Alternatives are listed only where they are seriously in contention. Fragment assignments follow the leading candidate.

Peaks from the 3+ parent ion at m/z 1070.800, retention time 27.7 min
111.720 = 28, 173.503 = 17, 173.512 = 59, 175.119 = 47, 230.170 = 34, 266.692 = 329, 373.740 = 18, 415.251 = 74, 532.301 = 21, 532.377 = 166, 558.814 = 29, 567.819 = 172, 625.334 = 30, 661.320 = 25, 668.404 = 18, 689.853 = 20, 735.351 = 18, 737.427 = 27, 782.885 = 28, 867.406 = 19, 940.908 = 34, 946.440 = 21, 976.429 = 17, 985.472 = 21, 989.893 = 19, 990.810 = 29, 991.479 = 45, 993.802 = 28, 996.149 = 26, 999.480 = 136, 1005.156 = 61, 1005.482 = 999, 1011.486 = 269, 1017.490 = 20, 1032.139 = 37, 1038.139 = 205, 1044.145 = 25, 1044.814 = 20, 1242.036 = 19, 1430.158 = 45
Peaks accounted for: y1 (175.12); y2 (532.38); y2^2 (266.69); y4^2 (373.74); y7^2 (532.30); y8^2 (567.82); y9^2 (625.33); y10^2 (689.85); y12^2 (782.89); b2 (415.25); b4 (668.40); y8-18^2 (558.81); b5-98 (737.43); b6-17 (946.44); b15-98^2 (989.89); prec-98^3 (1038.14); tag ion (230.17)
Peptide call: [TMT6plex]-GQPRS[Phospho]QEES[Phospho]EEGEEDATSEVDK[TMT6plex]R, secure, 99%
PTMs: a TMT 6/10/11-plex tag on the N-terminus, phosphorylation on S5, phosphorylation on S9 and a TMT 6/10/11-plex tag on K22
Formula: C117[13C]8H204N34[15N]2O58P2
Intensity explained: 39%
Backbone bonds with an ion: 10 of 22
From protein: Secretogranin-1 (CHGB, P05060)
Organism: Homo sapiens
Measured neutral mass: 3209.378 Da

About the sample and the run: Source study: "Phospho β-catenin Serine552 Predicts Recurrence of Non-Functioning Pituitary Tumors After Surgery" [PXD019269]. Derived from Homo sapiens. Experimental condition: material: pituitary tumour tissue; clinical group: non-functioning pituitary tumour; extract: TiO2 phosphopeptide enrichment; tmt channels: non-invasive/non-recurrent (126), invasive (127, 129), recurrent (130); fraction: bRPLC fraction 12. Enzyme used for proteolysis: trypsin. Measured on LTQ Orbitrap (HCD).